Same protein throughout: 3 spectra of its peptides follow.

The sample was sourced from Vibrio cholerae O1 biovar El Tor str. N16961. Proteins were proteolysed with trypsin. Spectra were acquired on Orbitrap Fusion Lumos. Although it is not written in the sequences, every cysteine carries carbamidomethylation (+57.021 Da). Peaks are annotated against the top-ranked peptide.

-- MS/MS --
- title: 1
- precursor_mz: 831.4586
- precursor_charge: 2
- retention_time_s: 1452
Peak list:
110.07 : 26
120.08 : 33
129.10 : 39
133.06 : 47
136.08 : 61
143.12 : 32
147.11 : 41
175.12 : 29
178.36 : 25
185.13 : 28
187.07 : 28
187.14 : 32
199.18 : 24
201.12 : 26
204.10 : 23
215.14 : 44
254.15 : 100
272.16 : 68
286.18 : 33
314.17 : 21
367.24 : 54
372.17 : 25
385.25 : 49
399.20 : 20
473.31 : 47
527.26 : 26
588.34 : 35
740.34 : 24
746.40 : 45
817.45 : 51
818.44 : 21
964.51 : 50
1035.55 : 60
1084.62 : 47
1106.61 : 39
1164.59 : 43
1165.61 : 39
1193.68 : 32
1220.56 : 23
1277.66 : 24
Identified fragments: 120.08 = immonium F | 129.10 = y1-H2O | 143.12 = a2 | 147.11 = y1 | 187.07 = int(AN(deam)) | 187.14 = int(IT-CO) | 215.14 = int(IT) | 254.15 = b3-H2O | 272.16 = b3 | 314.17 = int(LEA) | 367.24 = b4-H2O | 385.25 = b4 | 473.31 = y4 | 588.34 = y5 | 746.40 = y7 | 817.45 = y8 | 964.51 = y9 | 1035.55 = y10 | 1164.59 = y11 | 1277.66 = y12
Peptide call: GITLLEAFASAN(deam)NVLK
Estimated probability: 0.95
Alternative assignments: GITLLEAFASANN(deam)VLK (0.05)
Same sequence; the site is what is uncertain.

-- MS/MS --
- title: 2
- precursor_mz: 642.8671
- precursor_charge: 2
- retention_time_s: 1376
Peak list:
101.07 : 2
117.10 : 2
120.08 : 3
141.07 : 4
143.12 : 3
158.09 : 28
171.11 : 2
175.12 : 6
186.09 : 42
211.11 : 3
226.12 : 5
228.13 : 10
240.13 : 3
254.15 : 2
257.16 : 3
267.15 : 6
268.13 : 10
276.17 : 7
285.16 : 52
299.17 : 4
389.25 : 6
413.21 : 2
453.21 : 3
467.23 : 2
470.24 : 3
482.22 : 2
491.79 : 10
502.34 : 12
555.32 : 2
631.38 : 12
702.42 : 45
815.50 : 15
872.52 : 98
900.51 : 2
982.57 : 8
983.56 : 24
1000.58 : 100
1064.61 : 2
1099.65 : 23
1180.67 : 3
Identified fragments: 101.07 = immonium Q | 143.12 = int(AV-CO) | 158.09 = a2 | 171.11 = int(AV) | 175.12 = y1 | 186.09 = b2 | 228.13 = int(VQ) | 257.16 = a3 | 267.15 = b3-H2O | 268.13 = b3-NH3 | 276.17 = y2 | 285.16 = b3 | 299.17 = int(AVQ) | 389.25 = y3 | 413.21 = b4 | 453.21 = b5-NH3 | 470.24 = b5 | 491.79 = y9-H2O^2 | 502.34 = y4 | 631.38 = y5 | 702.42 = y6 | 815.50 = y7 | 872.52 = y8 | 982.57 = y9-H2O | 983.56 = y9-NH3 | 1000.58 = y9 | 1099.65 = y10
Peptide call: NAVQGIAELITR
Estimated probability: 0.99

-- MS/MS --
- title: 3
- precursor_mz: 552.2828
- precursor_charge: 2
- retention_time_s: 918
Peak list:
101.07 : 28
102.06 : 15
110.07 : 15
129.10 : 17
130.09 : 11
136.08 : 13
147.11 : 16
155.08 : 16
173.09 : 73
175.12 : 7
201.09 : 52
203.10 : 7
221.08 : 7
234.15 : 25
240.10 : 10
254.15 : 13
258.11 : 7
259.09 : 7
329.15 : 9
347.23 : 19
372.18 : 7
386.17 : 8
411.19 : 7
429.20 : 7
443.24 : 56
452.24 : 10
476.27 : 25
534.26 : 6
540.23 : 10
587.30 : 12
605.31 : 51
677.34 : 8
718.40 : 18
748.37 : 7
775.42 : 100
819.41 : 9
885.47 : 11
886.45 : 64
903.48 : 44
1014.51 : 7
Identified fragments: 101.07 = immonium Q | 102.06 = immonium E | 129.10 = y1-H2O | 130.09 = y1-NH3 | 147.11 = y1 | 173.09 = a2 | 201.09 = b2 | 234.15 = y2 | 240.10 = int(EQ-H2O) | 258.11 = int(EQ) | 259.09 = int(EE) | 329.15 = b3 | 347.23 = y3 | 372.18 = int(IEE) | 386.17 = b4 | 429.20 = int(GIEE) | 443.24 = y8-H2O^2 | 452.24 = y8^2 | 476.27 = y4 | 587.30 = y5-H2O | 605.31 = y5 | 718.40 = y6 | 775.42 = y7 | 885.47 = y8-H2O | 886.45 = y8-NH3 | 903.48 = y8 | 1014.51 = y9-H2O
Peptide call: AEQGIEELSK
Estimated probability: 0.99

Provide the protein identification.
Cell division protein FtsZ (ftsZ, Q9KPH1).

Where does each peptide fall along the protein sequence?
AEQGIEELSK (147-156), GITLLEAFASANNVLK (176-191), NAVQGIAELITR (192-203).

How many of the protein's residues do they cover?
38 of 398 residues; coverage 10%.